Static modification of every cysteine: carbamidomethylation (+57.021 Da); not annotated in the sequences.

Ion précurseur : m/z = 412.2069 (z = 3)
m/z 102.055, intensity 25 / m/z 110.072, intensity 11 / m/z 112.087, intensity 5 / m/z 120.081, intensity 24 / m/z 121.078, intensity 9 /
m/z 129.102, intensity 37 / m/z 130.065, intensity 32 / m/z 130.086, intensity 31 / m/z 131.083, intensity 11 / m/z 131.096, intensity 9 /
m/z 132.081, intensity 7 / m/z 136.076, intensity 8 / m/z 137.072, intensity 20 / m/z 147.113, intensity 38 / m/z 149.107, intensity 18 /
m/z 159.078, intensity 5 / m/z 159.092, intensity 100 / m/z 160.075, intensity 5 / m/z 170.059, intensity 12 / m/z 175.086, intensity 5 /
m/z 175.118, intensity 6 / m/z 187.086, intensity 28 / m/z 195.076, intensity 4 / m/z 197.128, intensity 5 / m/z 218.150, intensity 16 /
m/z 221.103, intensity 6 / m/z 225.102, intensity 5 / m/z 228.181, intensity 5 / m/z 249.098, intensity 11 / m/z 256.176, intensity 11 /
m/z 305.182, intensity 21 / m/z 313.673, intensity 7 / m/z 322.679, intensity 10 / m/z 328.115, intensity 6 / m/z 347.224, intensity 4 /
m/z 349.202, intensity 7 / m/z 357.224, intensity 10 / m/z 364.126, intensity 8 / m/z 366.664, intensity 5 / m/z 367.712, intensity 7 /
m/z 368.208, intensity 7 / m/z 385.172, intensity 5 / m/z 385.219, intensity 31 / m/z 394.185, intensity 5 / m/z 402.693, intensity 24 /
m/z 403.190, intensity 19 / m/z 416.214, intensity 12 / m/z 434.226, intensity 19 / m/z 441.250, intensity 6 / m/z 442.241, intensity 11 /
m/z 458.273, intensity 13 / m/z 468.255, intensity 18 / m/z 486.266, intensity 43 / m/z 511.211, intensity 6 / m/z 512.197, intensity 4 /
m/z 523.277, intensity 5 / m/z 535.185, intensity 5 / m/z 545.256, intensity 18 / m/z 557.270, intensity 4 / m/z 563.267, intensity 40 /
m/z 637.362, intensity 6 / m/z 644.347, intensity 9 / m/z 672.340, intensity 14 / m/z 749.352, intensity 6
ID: RVETWEESAK (prob. 0.99)
Modified residues: none
Elemental formula: C53H83N15O19
Calculated mass: 1233.5990 Da
Bond coverage: 8 of 9
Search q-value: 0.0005
Stretches of unproven order: R1-V2
Peak labels:
ion	m/z
y1	147.113
y2	218.150
y3	305.182
y4	434.226
y5	563.267
y6	749.352
b2	256.176
b3	385.219
b4	486.266
b5	672.340
y1-H2O	129.102
y1-NH3	130.086
y4-H2O	416.214
y5-H2O	545.256
y6-NH3++	366.664
b2-NH3++	120.081
b4-H2O	468.255
a2	228.181
a3	357.224
a4	458.273
a5	644.347
internal SA-CO	131.083
internal SA	159.078
imm(E)	102.055
imm(R-NH3)	112.087
imm(W)	159.092

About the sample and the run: This sample is of Physcomitrium patens origin. The sample: material: protonema; treatment: low light; mixed genotypes: wild type background (plastid roGFP2 sensor line) and gr1 knockout. The proteins underwent trypsin digestion. These are HCD spectra acquired on Q Exactive.